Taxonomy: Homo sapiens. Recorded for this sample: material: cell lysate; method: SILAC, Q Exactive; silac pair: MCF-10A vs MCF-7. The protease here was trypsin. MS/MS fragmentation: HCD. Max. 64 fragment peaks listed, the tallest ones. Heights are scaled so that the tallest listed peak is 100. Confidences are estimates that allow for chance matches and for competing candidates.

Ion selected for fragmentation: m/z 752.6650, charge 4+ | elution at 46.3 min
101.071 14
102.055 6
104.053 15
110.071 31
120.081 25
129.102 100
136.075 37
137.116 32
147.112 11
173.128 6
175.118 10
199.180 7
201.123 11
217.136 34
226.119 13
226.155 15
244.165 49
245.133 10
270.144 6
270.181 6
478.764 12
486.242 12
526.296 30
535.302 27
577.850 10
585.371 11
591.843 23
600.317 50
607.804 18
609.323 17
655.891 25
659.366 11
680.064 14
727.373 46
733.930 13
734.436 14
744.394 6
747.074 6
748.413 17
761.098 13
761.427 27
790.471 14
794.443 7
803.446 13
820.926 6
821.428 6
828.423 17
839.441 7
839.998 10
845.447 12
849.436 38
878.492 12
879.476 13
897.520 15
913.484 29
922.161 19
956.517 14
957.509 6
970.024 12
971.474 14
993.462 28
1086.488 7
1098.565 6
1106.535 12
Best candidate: VGGRLEDTKLIKGVIVDKDFSHPQMPK
Match probability: 99%
Error: -0.5 ppm; Matched intensity: 73%; Precursor neutral mass: 3006.631 Da; Order not fixed by the main ion series: V1-D7, V16-D17, F20-H22, P23-Q24
Fragment ions: 101.071 Imm-Q; 102.055 Imm-E; 104.053 Imm-M; 110.071 Imm-H; 120.081 Imm-F; 129.102 a2; 147.112 y1; 226.119 int(PQ); 226.155 y2-18; 244.165 y2; 270.181 int(GVI); 478.764 b9^2; 486.242 y8^2; 526.296 b10-18^2; 535.302 b10^2; 591.843 b11^2; 600.317 y5; 607.804 y10^2; 609.323 y16^3; 655.891 b12^2; 727.373 b7; 733.930 b14^2; 734.436 b14^2 isotope; 748.413 precursor-17^4; 761.098 y20^3; 761.427 y20^3 isotope; 790.471 b15^2; 803.446 b22^3; 820.926 y14^2; 821.428 y14^2 isotope; 828.423 b8; 849.436 y15^2; 878.492 b24^3; 897.520 b17^2; 913.484 y16^2; 922.161 b25^3; 956.517 b9; 970.024 y17^2; 971.474 y8; 1086.488 y9